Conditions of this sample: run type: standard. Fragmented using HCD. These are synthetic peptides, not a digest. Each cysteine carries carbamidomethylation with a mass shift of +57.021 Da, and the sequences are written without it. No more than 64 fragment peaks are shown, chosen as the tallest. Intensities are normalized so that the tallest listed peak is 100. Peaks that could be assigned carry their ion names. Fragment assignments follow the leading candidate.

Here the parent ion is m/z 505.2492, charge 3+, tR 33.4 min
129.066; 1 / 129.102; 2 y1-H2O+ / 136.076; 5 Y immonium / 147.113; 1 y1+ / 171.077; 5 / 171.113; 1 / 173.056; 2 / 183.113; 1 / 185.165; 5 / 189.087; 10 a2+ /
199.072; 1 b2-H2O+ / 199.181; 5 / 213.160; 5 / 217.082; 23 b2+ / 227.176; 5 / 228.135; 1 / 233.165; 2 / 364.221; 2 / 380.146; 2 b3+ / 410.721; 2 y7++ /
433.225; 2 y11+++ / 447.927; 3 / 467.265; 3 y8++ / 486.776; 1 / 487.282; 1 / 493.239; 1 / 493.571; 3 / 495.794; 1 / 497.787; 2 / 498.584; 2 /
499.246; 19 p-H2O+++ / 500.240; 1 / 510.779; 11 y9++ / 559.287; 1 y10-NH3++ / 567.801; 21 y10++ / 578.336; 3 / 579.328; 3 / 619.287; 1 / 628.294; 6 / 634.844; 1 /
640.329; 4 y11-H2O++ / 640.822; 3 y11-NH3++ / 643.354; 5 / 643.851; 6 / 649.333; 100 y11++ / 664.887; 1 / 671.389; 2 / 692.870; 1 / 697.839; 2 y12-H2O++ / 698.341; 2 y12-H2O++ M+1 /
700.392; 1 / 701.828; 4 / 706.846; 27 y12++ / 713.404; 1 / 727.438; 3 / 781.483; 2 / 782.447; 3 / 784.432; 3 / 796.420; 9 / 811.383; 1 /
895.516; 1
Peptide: TDYNSLDRIMASK 0.99
Modified residues: none; Elemental formula: C63H104N18O23S; Share of listed intensity explained: 68%; Bonds covered: 7 of 12; Neutral mass: 1512.726 Da; Residues the ladder does not order: D7-S12